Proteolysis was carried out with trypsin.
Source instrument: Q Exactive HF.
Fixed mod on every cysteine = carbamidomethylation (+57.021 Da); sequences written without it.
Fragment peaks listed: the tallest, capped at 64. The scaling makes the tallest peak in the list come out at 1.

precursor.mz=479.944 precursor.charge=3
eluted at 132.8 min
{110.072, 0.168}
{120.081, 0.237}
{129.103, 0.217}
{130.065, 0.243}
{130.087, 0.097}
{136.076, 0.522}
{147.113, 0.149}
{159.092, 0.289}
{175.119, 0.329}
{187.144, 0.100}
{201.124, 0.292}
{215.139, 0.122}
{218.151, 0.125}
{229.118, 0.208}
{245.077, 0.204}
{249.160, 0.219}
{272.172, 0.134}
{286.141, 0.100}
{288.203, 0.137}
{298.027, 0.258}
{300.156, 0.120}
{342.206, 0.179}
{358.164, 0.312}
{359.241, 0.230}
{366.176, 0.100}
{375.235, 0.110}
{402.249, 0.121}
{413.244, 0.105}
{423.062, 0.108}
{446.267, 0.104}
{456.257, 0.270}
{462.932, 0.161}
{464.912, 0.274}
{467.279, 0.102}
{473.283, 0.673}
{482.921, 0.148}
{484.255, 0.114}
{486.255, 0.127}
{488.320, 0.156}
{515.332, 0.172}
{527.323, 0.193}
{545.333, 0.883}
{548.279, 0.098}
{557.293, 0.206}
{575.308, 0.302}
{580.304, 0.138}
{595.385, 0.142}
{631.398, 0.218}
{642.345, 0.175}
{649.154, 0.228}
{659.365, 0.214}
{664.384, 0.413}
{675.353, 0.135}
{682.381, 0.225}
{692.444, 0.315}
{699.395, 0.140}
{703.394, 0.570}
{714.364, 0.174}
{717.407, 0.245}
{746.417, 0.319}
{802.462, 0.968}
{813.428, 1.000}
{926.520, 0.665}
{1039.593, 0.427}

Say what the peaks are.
[(147.113, "y_1"), (545.333, "y_5"), (682.381, "y_6"), (813.428, "y_7"), (926.520, "y_8"), (1039.593, "y_9"), (286.141, "b_3"), (129.103, "y_1-H2O"), (130.087, "y_1-NH3"), (527.323, "y_5-H2O"), (664.384, "y_6-H2O"), (300.156, "ADI internal"), (342.206, "DIL internal"), (110.072, "imm(H)")]

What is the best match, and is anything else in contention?
VADILLMHPTISK (confident)